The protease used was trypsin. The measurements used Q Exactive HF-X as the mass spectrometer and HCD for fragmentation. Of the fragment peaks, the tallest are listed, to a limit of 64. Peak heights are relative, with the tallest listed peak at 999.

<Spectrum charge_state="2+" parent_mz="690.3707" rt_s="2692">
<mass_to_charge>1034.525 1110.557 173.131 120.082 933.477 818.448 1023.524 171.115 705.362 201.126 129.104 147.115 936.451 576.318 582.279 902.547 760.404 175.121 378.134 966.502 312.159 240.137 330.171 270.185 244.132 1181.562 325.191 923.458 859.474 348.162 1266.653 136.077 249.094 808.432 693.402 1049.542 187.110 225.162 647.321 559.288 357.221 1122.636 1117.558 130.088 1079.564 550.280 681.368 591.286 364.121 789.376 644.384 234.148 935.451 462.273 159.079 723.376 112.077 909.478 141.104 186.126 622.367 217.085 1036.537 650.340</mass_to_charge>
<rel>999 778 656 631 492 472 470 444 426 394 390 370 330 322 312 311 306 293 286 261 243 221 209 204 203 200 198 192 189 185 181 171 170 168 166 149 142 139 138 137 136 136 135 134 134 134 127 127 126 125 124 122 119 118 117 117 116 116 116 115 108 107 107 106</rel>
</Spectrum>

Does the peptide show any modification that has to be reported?
No.

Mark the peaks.
147.115 is y1 +K, 622.367 is y5, 693.402 is y6 +A, 808.432 is y7 +D, 909.478 is y8 +T, 966.502 is y9 +G, 1023.524 is y10 +G, 1110.557 is y11 +S, 1266.653 is y13 +GV, 171.115 is b2 +IG, 270.185 is b3 +V, 357.221 is b4 +S, 129.104 is y1-H2O, 130.088 is y1-NH3, 681.368 is prec-H2O++, 244.132 is internal GVS, 120.082 is immonium F

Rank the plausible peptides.
IGVSGGTDASQFIK - 0.99

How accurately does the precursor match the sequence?
The calculated value is m/z 690.3619, and the resulting error is +12.7 ppm.

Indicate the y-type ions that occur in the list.
y1, y5, y6, y7, y8, y9, y10, y11 and y13.